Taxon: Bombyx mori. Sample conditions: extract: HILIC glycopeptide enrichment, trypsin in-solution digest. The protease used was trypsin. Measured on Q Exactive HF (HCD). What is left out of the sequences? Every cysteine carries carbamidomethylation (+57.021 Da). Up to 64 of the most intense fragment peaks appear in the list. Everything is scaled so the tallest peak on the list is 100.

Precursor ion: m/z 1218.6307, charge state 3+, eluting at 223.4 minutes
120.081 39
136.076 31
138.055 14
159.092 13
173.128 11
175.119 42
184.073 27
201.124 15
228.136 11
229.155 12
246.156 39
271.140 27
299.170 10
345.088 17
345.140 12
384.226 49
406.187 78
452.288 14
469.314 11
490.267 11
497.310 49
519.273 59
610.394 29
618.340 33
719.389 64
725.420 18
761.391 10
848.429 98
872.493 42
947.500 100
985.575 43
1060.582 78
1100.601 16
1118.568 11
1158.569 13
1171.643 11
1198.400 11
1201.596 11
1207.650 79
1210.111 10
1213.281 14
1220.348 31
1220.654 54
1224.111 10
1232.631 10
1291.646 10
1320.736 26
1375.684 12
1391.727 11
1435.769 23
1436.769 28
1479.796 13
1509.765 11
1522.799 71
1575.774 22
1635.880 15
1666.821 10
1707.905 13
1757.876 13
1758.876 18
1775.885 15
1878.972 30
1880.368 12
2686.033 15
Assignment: AAQLLLDFIDMTNETVGDAISDLFLVETVLCAR
ID confidence: 99%
Modifications: only the fixed ones
Elemental formula: C161H261N39O53S2
Theoretical neutral mass: 3652.8368 Da
Bond coverage: 24 of 32
From protein: Phosphoacetylglucosamine mutase (pgm, A0A1C9CW41)
Organism: Bombyx mori
Precursor neutral mass: 3652.870 Da
Residues the ladder does not order: A1-Q3, M11-E14, T15-V16, G17-A19
Identified fragments:
175.12 → y1
246.16 → y2
406.19 → y3
519.27 → y4
618.34 → y5
719.39 → y6
848.43 → y7
947.50 → y8
1060.58 → y9
1207.65 → y10
1320.74 → y11
1435.77 → y12
1522.80 → y13
1635.88 → y14
1878.97 → y17
271.14 → b3
384.23 → b4
497.31 → b5
610.39 → b6
725.42 → b7
872.49 → b8
985.58 → b9
1100.60 → b10
1575.77 → b14
1775.89 → b16
1757.88 → b16-H2O
1758.88 → b16-NH3
469.31 → a5
173.13 → int. TV-CO
201.12 → int. TV
345.14 → int. TNE
120.08 → immonium F
1436.77 → y12 13C